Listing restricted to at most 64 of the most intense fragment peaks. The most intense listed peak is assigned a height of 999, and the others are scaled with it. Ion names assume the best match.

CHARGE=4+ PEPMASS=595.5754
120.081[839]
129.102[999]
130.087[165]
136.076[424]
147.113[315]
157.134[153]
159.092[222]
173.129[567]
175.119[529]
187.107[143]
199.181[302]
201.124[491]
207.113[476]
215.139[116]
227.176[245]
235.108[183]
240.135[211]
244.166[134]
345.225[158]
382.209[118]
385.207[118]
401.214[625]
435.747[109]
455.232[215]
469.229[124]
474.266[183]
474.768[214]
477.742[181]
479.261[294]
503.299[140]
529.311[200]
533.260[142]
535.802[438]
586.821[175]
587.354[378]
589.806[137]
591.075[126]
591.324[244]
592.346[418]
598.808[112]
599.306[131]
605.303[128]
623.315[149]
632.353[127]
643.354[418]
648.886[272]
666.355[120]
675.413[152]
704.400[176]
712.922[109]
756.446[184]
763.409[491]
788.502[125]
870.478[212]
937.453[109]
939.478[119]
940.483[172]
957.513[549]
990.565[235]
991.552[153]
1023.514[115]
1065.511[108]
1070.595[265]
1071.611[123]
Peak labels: 175.119 = y1 +R, 401.214 = y3 +PE, 529.311 = y4 +K, 643.354 = y5 +N, 756.446 = y6 +L, 870.478 = y7 +N, 435.747 = y7++, 957.513 = y8 +S, 479.261 = y8++, 1070.595 = y9 +L, 535.802 = y9++, 592.346 = y10++ +L, 648.886 = y11++ +L, 712.922 = y12++ +Q, 623.315 = b5, 598.808 = b10++, 940.483 = y8-NH3, 704.400 = y12-NH3++, 240.135 = b2-H2O, 469.229 = b4-NH3, 605.303 = b5-H2O, 937.453 = b8-H2O, 1065.511 = b9-H2O, 533.260 = b9-H2O++, 589.806 = b10-H2O++, 591.075 = parent-H2O++++, 591.324 = parent-NH3++++, 173.129 = internal LS-CO, 199.181 = internal LL-CO, 201.124 = internal LS, 227.176 = internal LL, 120.081 = imm F, 599.306 = b10++ iso1
First choice: EKDLHQGFQLLLSNLNKPER (near certain, 99%)
PTMs: none; Formula: C105H171N31O32; Calculated mass: 2378.2706 Da; Explained intensity: 57%; Bonds covered: 12 of 19; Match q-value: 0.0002; Precursor neutral mass: 2378.272 Da

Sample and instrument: Enzymatic digestion was performed using trypsin. Ions fragmented via HCD.